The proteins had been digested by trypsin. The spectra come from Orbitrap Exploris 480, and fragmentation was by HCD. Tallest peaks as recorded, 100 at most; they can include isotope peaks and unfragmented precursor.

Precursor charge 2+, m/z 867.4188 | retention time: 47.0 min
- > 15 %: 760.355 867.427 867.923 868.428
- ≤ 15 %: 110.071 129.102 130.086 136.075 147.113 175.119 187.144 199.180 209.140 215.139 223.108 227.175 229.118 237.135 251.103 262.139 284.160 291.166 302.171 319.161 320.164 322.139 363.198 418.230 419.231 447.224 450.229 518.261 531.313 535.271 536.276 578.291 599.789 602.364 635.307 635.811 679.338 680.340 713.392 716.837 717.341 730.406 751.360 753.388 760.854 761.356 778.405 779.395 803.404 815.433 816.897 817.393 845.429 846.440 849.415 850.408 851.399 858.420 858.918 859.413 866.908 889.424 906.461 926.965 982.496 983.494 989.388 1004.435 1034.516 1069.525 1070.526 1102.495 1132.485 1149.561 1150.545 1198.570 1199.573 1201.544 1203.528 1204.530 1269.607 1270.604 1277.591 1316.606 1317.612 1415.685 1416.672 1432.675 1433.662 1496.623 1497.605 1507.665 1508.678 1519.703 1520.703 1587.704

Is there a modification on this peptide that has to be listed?
Negative.

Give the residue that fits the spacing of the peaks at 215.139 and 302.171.
A gap of 87.032 fits serine (S), residue mass 87.032.

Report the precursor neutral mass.
Using (m/z − 1.00728) × 2, the mass is 1732.823 Da.

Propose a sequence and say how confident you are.
TISYAESHDQALVGDK [near certain, 99%]

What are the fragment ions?
ion	m/z
y1	147.113
y2	262.139
y3	319.161
y4	418.230
y5	531.313
y7	730.406
y8	845.429
y9	982.496
y10	1069.525
y10++	535.271
y11	1198.570
y11++	599.789
y12	1269.607
y12++	635.307
y13	1432.675
y13++	716.837
y14	1519.703
y14++	760.355
y15++	816.897
b2	215.139
b3	302.171
b9	1004.435
b10	1132.485
b11	1203.528
b12	1316.606
b13	1415.685
y1-H2O	129.102
y1-NH3	130.086
b3-H2O	284.160
b4-H2O	447.224
b5-H2O	518.261
a2	187.144
precursor-H2O++	858.420
internal-SY-CO	223.108
internal-SY	251.103
internal-SYA	322.139
immonium H	110.071
immonium Y	136.075
y3 isotope	320.164
y4 isotope	419.231
y12++ isotope	635.811
y13++ isotope	717.341
y14++ isotope	760.854
y14++ 2nd isotope	761.356
y15++ isotope	817.393
y8 isotope	846.440
precursor-H2O++ isotope	858.918
precursor-H2O++ 2nd isotope	859.413
y9 isotope	983.494
y10 isotope	1070.526
y11 isotope	1199.573
b11 isotope	1204.530
y12 isotope	1270.604
b12 isotope	1317.612
y14 isotope	1520.703

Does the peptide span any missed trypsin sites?
Missed cleavages: none.

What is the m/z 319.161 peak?
Peak at m/z 319.161, assigned y3: the last 3 residues (GDK), charge 1+.